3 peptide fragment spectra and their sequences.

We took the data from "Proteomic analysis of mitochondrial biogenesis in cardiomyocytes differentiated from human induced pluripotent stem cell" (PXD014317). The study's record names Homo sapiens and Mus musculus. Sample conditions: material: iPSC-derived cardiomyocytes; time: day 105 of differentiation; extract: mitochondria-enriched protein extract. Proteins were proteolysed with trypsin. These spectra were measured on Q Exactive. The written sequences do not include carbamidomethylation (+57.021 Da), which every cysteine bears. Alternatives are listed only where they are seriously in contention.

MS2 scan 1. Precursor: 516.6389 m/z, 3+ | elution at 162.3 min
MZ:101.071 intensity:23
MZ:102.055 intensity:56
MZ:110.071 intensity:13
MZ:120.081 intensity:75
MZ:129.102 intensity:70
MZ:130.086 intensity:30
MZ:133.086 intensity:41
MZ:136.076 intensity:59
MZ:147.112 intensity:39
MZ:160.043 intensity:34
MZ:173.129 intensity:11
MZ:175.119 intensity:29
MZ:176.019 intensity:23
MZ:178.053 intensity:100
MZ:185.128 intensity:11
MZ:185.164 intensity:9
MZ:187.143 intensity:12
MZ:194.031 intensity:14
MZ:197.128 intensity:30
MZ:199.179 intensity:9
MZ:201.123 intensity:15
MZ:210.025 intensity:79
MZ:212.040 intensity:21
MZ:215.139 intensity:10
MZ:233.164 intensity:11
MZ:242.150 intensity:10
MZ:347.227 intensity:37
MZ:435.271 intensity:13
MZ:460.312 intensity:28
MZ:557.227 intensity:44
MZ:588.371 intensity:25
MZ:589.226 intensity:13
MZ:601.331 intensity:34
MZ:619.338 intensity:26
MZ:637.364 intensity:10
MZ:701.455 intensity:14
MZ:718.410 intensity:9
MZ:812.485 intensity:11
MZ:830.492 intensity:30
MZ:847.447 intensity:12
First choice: KFLETVELQISLK, 99%
PTMs: none
Precursor error: -1.4 ppm
Intensity explained: 45%
Bond coverage: 7 of 12
Ions assigned:
MZ:101.071 intensity:23 annotation:imm(Q)
MZ:102.055 intensity:56 annotation:imm(E)
MZ:110.071 intensity:13 annotation:?
MZ:120.081 intensity:75 annotation:imm(F)
MZ:129.102 intensity:70 annotation:y1-H2O
MZ:130.086 intensity:30 annotation:y1-NH3
MZ:133.086 intensity:41 annotation:?
MZ:136.076 intensity:59 annotation:?
MZ:147.112 intensity:39 annotation:y1
MZ:160.043 intensity:34 annotation:?
MZ:173.129 intensity:11 annotation:?
MZ:175.119 intensity:29 annotation:?
MZ:176.019 intensity:23 annotation:?
MZ:178.053 intensity:100 annotation:?
MZ:185.128 intensity:11 annotation:?
MZ:185.164 intensity:9 annotation:?
MZ:187.143 intensity:12 annotation:?
MZ:194.031 intensity:14 annotation:?
MZ:197.128 intensity:30 annotation:?
MZ:199.179 intensity:9 annotation:?
MZ:201.123 intensity:15 annotation:?
MZ:210.025 intensity:79 annotation:?
MZ:212.040 intensity:21 annotation:?
MZ:215.139 intensity:10 annotation:?
MZ:233.164 intensity:11 annotation:?
MZ:242.150 intensity:10 annotation:?
MZ:347.227 intensity:37 annotation:y3
MZ:435.271 intensity:13 annotation:?
MZ:460.312 intensity:28 annotation:y4
MZ:557.227 intensity:44 annotation:?
MZ:588.371 intensity:25 annotation:y5
MZ:589.226 intensity:13 annotation:?
MZ:601.331 intensity:34 annotation:b5-H2O
MZ:619.338 intensity:26 annotation:b5
MZ:637.364 intensity:10 annotation:?
MZ:701.455 intensity:14 annotation:y6
MZ:718.410 intensity:9 annotation:b6
MZ:812.485 intensity:11 annotation:y7-H2O
MZ:830.492 intensity:30 annotation:y7
MZ:847.447 intensity:12 annotation:b7

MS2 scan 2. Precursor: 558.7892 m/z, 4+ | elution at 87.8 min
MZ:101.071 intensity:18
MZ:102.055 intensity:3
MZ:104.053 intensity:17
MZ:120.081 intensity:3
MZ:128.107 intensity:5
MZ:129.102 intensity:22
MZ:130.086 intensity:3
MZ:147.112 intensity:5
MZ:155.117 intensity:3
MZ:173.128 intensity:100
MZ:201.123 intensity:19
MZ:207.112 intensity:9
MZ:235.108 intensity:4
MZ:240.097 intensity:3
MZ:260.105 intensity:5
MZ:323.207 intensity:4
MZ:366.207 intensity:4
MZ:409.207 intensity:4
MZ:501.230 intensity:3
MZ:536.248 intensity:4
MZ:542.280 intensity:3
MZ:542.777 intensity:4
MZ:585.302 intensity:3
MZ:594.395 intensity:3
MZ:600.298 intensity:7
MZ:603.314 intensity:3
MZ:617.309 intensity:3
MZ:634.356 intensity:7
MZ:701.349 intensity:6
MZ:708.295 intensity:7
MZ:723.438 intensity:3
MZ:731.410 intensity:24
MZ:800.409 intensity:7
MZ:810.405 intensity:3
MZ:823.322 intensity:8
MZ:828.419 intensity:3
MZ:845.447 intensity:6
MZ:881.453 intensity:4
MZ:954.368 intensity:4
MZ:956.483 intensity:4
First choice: TVTVKEDQVMQQNPPKFDK, 90%
PTMs: none
Precursor error: +0.9 ppm
Intensity explained: 76%
Bond coverage: 6 of 18
Ions assigned:
MZ:101.071 intensity:18 annotation:imm(Q)
MZ:102.055 intensity:3 annotation:imm(E)
MZ:104.053 intensity:17 annotation:imm(M)
MZ:120.081 intensity:3 annotation:imm(F)
MZ:128.107 intensity:5 annotation:?
MZ:129.102 intensity:22 annotation:y1-H2O
MZ:130.086 intensity:3 annotation:y1-NH3
MZ:147.112 intensity:5 annotation:y1
MZ:155.117 intensity:3 annotation:?
MZ:173.128 intensity:100 annotation:a2
MZ:201.123 intensity:19 annotation:b2
MZ:207.112 intensity:9 annotation:?
MZ:235.108 intensity:4 annotation:?
MZ:240.097 intensity:3 annotation:?
MZ:260.105 intensity:5 annotation:int MQ
MZ:323.207 intensity:4 annotation:int PPK
MZ:366.207 intensity:4 annotation:y6++
MZ:409.207 intensity:4 annotation:y3
MZ:501.230 intensity:3 annotation:int KEDQ
MZ:536.248 intensity:4 annotation:?
MZ:542.280 intensity:3 annotation:y9-H2O++
MZ:542.777 intensity:4 annotation:y9-NH3++
MZ:585.302 intensity:3 annotation:int PPKFD
MZ:594.395 intensity:3 annotation:?
MZ:600.298 intensity:7 annotation:?
MZ:603.314 intensity:3 annotation:?
MZ:617.309 intensity:3 annotation:?
MZ:634.356 intensity:7 annotation:y5
MZ:701.349 intensity:6 annotation:?
MZ:708.295 intensity:7 annotation:?
MZ:723.438 intensity:3 annotation:?
MZ:731.410 intensity:24 annotation:y6
MZ:800.409 intensity:7 annotation:?
MZ:810.405 intensity:3 annotation:?
MZ:823.322 intensity:8 annotation:?
MZ:828.419 intensity:3 annotation:y7-NH3
MZ:845.447 intensity:6 annotation:y7
MZ:881.453 intensity:4 annotation:?
MZ:954.368 intensity:4 annotation:?
MZ:956.483 intensity:4 annotation:y8-NH3
Probable second peptide in the scan: VAKPVVEMDGDEMTR [z=3] - 536.248 (y4) | 594.395 (b6) | 708.295 (y6) | 723.438 (b7) | 823.322 (y7) | 954.368 (y8)

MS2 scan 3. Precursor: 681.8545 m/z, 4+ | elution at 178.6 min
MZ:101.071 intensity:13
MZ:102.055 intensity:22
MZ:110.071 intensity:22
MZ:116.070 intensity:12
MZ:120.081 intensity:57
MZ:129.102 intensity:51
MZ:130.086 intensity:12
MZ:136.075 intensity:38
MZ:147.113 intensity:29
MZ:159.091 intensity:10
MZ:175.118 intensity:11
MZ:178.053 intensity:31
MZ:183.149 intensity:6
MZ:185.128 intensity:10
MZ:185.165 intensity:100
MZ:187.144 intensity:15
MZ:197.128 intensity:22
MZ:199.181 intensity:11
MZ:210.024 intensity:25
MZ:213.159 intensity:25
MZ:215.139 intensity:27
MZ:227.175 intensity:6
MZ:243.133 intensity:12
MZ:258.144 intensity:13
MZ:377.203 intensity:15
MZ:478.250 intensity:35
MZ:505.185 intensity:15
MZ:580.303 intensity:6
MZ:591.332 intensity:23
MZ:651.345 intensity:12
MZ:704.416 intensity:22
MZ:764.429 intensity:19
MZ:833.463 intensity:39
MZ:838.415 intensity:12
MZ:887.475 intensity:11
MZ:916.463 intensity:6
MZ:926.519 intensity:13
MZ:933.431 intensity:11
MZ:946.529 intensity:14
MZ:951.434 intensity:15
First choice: VIGM(ox)HYFSPVDKM(ox)QLLEIITTEK, 90%
PTMs: oxidation on M4 and oxidation on M13
Precursor error: -0.9 ppm
Intensity explained: 80%
Bond coverage: 9 of 22
Ions assigned:
MZ:101.071 intensity:13 annotation:imm(Q)
MZ:102.055 intensity:22 annotation:imm(E)
MZ:110.071 intensity:22 annotation:imm(H)
MZ:116.070 intensity:12 annotation:?
MZ:120.081 intensity:57 annotation:imm(F)
MZ:129.102 intensity:51 annotation:y1-H2O
MZ:130.086 intensity:12 annotation:y1-NH3
MZ:136.075 intensity:38 annotation:imm(Y)
MZ:147.113 intensity:29 annotation:y1
MZ:159.091 intensity:10 annotation:?
MZ:175.118 intensity:11 annotation:?
MZ:178.053 intensity:31 annotation:?
MZ:183.149 intensity:6 annotation:?
MZ:185.128 intensity:10 annotation:?
MZ:185.165 intensity:100 annotation:a2
MZ:187.144 intensity:15 annotation:int IT-CO
MZ:197.128 intensity:22 annotation:int PV
MZ:199.181 intensity:11 annotation:int LL-CO
MZ:210.024 intensity:25 annotation:?
MZ:213.159 intensity:25 annotation:b2
MZ:215.139 intensity:27 annotation:int IT
MZ:227.175 intensity:6 annotation:int LL
MZ:243.133 intensity:12 annotation:int LE
MZ:258.144 intensity:13 annotation:y2-H2O
MZ:377.203 intensity:15 annotation:y3
MZ:478.250 intensity:35 annotation:y4
MZ:505.185 intensity:15 annotation:int GM(ox)HY
MZ:580.303 intensity:6 annotation:?
MZ:591.332 intensity:23 annotation:y5
MZ:651.345 intensity:12 annotation:?
MZ:704.416 intensity:22 annotation:y6
MZ:764.429 intensity:19 annotation:?
MZ:833.463 intensity:39 annotation:y7
MZ:838.415 intensity:12 annotation:?
MZ:887.475 intensity:11 annotation:y15++
MZ:916.463 intensity:6 annotation:?
MZ:926.519 intensity:13 annotation:?
MZ:933.431 intensity:11 annotation:b8-H2O
MZ:946.529 intensity:14 annotation:y8
MZ:951.434 intensity:15 annotation:b8